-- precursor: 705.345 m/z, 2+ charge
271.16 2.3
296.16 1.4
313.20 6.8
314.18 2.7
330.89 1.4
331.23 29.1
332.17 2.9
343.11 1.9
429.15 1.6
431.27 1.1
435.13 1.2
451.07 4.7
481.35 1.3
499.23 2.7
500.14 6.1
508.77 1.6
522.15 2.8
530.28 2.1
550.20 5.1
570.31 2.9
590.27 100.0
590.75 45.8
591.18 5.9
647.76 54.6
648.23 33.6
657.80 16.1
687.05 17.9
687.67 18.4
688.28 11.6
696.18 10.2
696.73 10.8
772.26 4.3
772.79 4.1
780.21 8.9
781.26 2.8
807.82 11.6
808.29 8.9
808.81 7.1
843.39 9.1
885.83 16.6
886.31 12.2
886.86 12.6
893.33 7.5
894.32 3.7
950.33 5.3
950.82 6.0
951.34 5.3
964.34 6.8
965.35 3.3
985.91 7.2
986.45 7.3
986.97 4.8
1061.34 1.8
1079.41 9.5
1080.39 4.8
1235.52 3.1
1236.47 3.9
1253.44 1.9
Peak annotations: y2 +RR (331.23), y10++ (590.27), y11++ +D (647.76), b4 (451.07), b5 +V (550.20), b7 +MV (780.21), b8 +L (893.33), b9 +A (964.34), b10 +D (1079.41), b11 +R (1235.52), y2-H2O (313.20), y3-NH3 (429.15), y4-H2O (499.23), y7-NH3 (843.39), a5 (522.15), precursor-H2O++ (696.18), b7 M+1 (781.26), b8 M+1 (894.32), b9 M+1 (965.35), b10 M+1 (1080.39)
Call: DDYGVMVLADRR [confident, 99%]
PTMs: none; Matched intensity: 47%; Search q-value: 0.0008; Protein: General transcription and DNA repair factor IIH helicase subunit XPD/RAD3 (RAD3, P06839); Protein's organism: Saccharomyces cerevisiae; Observed mass: 1408.675 Da; Order not shown by the fragments: Y3-G4, M6-V7

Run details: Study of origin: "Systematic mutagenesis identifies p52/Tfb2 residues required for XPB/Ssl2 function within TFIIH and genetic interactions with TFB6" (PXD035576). Species: Saccharomyces cerevisiae. Sample details: material: Rad3-protein A immunoprecipitate (TFIIH) from whole-cell extract; medium: CSM minus leucine; extract: IgG pull-down, TEV elution, trypsin digest. Proteins were cut into peptides with trypsin. Measurements were performed with Orbitrap Eclipse as the instrument. Low-resolution MS/MS; allow 0.5 m/z on fragment masses.